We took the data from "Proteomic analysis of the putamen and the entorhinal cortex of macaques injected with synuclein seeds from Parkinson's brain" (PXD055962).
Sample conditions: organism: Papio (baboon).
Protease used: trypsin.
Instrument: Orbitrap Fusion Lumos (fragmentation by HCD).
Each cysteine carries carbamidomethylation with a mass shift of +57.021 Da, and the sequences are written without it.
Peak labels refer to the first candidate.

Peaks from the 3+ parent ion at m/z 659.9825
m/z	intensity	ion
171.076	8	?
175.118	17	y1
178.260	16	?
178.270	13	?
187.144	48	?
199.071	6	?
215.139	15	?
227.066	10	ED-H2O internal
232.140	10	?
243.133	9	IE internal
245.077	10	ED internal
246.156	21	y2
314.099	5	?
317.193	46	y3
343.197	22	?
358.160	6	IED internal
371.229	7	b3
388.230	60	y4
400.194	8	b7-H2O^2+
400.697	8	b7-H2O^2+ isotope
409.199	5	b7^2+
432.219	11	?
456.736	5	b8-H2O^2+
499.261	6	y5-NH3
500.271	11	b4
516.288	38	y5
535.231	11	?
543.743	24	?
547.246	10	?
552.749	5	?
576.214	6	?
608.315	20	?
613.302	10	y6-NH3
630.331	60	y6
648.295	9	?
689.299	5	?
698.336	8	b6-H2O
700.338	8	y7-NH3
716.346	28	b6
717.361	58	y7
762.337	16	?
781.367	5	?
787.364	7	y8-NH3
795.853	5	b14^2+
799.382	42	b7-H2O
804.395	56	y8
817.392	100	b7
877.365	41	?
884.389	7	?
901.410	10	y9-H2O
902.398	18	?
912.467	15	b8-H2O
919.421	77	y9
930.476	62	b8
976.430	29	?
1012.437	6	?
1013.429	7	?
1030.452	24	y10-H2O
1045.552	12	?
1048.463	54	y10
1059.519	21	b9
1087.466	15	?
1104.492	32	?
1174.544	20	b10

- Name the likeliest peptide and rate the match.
  KIEESETIEDSSNQAAAR
Reliability: 0.99
Other candidates: none in contention
Probably mixed in: TIQVDNTDAEGR (2+, m/z 659.81): b2 215.139, y2 232.140, b3 343.197, y4 432.219, y5 547.246, y6 648.295, y7 762.337, y8 877.365, y9 976.430, y10 1104.492